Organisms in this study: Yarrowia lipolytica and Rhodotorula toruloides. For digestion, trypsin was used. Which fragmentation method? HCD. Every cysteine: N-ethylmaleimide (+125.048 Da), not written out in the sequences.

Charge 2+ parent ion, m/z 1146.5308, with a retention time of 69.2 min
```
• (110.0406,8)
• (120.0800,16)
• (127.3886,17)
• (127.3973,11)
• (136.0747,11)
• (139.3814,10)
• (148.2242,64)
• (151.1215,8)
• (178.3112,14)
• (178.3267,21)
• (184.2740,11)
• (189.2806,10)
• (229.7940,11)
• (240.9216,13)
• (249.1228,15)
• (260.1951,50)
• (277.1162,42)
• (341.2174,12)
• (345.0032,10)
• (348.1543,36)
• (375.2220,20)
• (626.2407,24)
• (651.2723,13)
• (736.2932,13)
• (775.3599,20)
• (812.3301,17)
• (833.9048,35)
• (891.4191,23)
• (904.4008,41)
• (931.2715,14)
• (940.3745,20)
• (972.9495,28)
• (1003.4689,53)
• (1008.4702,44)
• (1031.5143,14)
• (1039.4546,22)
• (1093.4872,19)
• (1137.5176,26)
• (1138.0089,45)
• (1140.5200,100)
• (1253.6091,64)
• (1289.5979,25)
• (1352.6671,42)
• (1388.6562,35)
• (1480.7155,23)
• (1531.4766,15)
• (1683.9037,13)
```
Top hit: FEAYDWQVLHVENGNDDLK (confidence 0.99)
Modifications: none
Error: -1.1 ppm
Matched intensity: 74%
Backbone bonds with an ion: 13 of 18
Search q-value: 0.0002
Fragment annotation:
```
• (110.0406,8) = ?
• (120.0800,16) = Imm-F
• (127.3886,17) = ?
• (127.3973,11) = ?
• (136.0747,11) = Imm-Y
• (139.3814,10) = ?
• (148.2242,64) = ?
• (151.1215,8) = ?
• (178.3112,14) = ?
• (178.3267,21) = ?
• (184.2740,11) = ?
• (189.2806,10) = ?
• (229.7940,11) = ?
• (240.9216,13) = ?
• (249.1228,15) = a2+
• (260.1951,50) = y2+
• (277.1162,42) = b2+
• (341.2174,12) = int. QVL
• (345.0032,10) = ?
• (348.1543,36) = b3+
• (375.2220,20) = y3+
• (626.2407,24) = b5+
• (651.2723,13) = ?
• (736.2932,13) = ?
• (775.3599,20) = y7+
• (812.3301,17) = b6+
• (833.9048,35) = y14++
• (891.4191,23) = y15++
• (904.4008,41) = y8+
• (931.2715,14) = ?
• (940.3745,20) = b7+
• (972.9495,28) = y16++
• (1003.4689,53) = y9+
• (1008.4702,44) = y17++
• (1031.5143,14) = ?
• (1039.4546,22) = b8+
• (1093.4872,19) = ?
• (1137.5176,26) = precursor-H2O++
• (1138.0089,45) = precursor-NH3++
• (1140.5200,100) = y10+
• (1253.6091,64) = y11+
• (1289.5979,25) = b10+
• (1352.6671,42) = y12+
• (1388.6562,35) = b11+
• (1480.7155,23) = y13+
• (1531.4766,15) = ?
• (1683.9037,13) = ?
```